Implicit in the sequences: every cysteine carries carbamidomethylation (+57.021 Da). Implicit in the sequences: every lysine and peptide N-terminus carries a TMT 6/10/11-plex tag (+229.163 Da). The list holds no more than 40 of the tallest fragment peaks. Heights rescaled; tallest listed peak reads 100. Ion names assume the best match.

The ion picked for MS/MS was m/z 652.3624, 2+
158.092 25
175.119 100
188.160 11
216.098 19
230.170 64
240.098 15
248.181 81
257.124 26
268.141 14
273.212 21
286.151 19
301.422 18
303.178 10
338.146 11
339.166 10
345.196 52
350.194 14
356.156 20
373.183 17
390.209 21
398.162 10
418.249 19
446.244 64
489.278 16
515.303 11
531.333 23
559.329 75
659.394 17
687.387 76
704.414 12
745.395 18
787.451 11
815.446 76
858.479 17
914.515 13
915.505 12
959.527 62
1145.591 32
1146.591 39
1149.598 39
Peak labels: 175.119 = y_1 +R, 303.178 = y_2 +Q, 390.209 = y_3 +S, 489.278 = y_4 +V, 745.395 = y_6 +QQ, 858.479 = y_7 +I, 959.527 = y_8 +T, 345.196 = b_1 +D, 446.244 = b_2 +T, 559.329 = b_3 +I, 687.387 = b_4 +Q, 815.446 = b_5 +Q, 914.515 = b_6 +V, 158.092 = y_1-NH3, 286.151 = y_2-NH3, 373.183 = y_3-NH3, 418.249 = a_2, 531.333 = a_3, 659.394 = a_4, 787.451 = a_5, 216.098 = int(SQ), 257.124 = int(QQ), 230.170 = cleaved tag
Possible identities: {"DTIQQVSQR": 0.99}
Chemical formula: C51[13C]4H95N16[15N]O19
Calculated monoisotopic mass: 1302.7095 Da
Share of listed intensity explained: 69%
Source protein: Oxidation resistance protein 1 (Oxr1, Q4KMM3)
Observed mass: 1302.710 Da

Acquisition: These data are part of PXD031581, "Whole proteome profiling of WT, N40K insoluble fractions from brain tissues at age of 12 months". Organism of origin: Mus musculus. Experimental condition: run type: fraction series; material: hippocampus; time: 12 months of age; extract: RIPA-insoluble fraction (8 M urea, 2% SDS); tmt mix: wild type and N40K transgenic; fraction: 30. The sample was digested using trypsin. Which instrument and fragmentation? Q Exactive HF and HCD.